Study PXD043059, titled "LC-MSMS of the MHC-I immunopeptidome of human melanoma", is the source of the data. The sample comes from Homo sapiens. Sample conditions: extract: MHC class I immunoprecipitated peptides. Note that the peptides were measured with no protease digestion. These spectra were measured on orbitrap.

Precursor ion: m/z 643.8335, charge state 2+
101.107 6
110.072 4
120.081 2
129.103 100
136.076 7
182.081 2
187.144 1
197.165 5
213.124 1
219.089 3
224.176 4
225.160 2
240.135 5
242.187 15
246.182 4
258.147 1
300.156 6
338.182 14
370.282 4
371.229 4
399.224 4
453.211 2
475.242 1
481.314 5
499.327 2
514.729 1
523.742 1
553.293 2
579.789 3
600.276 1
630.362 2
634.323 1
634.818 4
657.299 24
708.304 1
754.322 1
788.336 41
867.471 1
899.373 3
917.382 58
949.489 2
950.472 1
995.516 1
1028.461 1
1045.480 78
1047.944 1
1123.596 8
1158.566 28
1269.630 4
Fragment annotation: y1 (182.081), y2 (338.182), y3 (453.211), y4 (600.276), y5 (657.299), y6 (788.336), y7 (917.382), y8 (1045.480), y9 (1158.566), y9^2+ (579.789), b2 (242.187), b3 (370.282), b4 (499.327), b5 (630.362), b8 (949.489), b8^2+ (475.242), b9^2+ (553.293), y7-H2O (899.373), y8-NH3 (1028.461), y8-NH3^2+ (514.729), b2-H2O (224.176), b2-NH3 (225.160), b4-H2O (481.314), a1 (101.107), precursor-H2O^2+ (634.818), internal KE-H2O (240.135), internal KE (258.147), internal LKE (371.229), immonium F (120.081), immonium Y (136.076)
Ranking:
  KLKEMGFDRY (confidence 99%)
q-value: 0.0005; From protein: Dynein light chain Tctex-type protein 2B (DYNLT2B, Q8WW35); Residues: 80-89; Protein's organism: Homo sapiens; Measured neutral mass: 1285.652 Da; Order not fixed by the main ion series: none